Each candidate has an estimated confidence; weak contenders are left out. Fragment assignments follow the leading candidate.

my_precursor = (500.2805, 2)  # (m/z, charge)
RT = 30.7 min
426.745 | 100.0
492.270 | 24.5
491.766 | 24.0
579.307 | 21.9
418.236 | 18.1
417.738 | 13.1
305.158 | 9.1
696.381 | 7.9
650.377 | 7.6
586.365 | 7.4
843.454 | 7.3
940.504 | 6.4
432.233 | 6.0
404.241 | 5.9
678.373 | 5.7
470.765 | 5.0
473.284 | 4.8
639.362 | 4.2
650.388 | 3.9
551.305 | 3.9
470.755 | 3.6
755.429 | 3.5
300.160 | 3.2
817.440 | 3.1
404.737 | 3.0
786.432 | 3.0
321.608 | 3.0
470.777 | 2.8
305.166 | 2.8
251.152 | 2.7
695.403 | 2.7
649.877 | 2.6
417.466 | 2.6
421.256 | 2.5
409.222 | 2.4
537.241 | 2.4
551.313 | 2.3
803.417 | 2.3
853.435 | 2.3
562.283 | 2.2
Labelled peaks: y3 = 421.256 | y5 = 639.362 | y6 = 786.432 | y7 = 843.454 | b4 = 432.233 | b5 = 579.307 | b6 = 678.373 | b7 2+ = 417.738 | y2-NH3 = 305.158 | y4-NH3 = 551.305 | b5-NH3 = 562.283 | b7-NH3 = 817.440 | b7-NH3 2+ = 409.222 | a4 = 404.241 | a5 = 551.313 | a6 = 650.377 | precursor-NH3 2+ = 491.766 | precursor-NH3 2+ M+1 = 492.270
Sequences that fit: {"RGFAFVRF": "very strong"}
Formula: C49H70N14O9; Share of listed intensity explained: 44%; Cleavages seen: 7 of 7; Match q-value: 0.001; From protein: Serine/arginine-rich splicing factor 2 (Srsf2, Q62093); Order not fixed by the main ion series: none

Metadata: Species of origin: Mus musculus. Sample details: material: plasma; extract: endogenous peptide extract. No digest: the peptides were measured without adding a protease. Tandem mass spectra were obtained on timsTOF HT.